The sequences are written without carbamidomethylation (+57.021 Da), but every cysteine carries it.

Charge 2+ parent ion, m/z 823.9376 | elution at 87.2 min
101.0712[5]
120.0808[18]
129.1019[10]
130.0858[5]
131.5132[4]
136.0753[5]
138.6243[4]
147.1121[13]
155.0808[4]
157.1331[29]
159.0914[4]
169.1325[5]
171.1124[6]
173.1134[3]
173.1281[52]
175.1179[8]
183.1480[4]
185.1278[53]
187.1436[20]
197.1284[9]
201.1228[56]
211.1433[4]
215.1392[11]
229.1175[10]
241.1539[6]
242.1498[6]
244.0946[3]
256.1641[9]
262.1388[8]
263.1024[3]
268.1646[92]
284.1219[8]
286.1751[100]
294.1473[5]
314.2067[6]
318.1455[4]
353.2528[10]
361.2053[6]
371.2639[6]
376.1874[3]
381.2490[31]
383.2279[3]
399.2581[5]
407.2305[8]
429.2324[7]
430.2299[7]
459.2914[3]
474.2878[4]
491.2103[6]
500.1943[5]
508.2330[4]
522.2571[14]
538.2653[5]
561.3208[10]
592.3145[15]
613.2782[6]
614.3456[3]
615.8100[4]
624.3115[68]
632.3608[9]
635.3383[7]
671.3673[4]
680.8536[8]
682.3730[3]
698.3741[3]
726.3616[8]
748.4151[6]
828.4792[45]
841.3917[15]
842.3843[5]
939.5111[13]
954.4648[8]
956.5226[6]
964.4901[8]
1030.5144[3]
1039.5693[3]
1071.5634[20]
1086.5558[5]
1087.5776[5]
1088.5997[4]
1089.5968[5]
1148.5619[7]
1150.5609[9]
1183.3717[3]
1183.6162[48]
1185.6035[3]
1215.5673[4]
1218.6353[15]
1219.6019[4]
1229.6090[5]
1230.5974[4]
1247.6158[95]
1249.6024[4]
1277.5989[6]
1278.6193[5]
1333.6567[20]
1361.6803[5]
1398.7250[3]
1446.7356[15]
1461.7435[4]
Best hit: TVLDFDQPVASLVDK
Est. probability: 0.99
Modified residues: none; Chemical formula: C74H119N17O25; Calculated monoisotopic mass: 1645.8563 Da; Cleavages seen: 11 of 14; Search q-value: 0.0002; Protein match: Lipoxygenase (Mp_3g06610, A0AAF6AY28); Protein positions: 102-116; Observed mass: 1645.861 Da; Stretches of unproven order: T1-V2, D6-Q7, P8-V9
Peak annotations: imm Q 101.0712, imm F 120.0808, y1-18 129.1019, y1-17 130.0858, y1 147.1121, a2 173.1281, b2 201.1228, y2 262.1388, int. PVA 268.1646, b3 314.2067, y3 361.2053, int. LDF 376.1874, b4 429.2324, y4 474.2878, int. LDFD 491.2103, y5 561.3208, y6-18 614.3456, y6 632.3608, y8 828.4792, y9-17 939.5111, y10 1071.5634, y11 1218.6353, y12 1333.6567, y13 1446.7356

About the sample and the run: organism=Marchantia polymorpha. Protease used: trypsin. Mass spectrometer: Q Exactive Plus. Fragmentation method: HCD.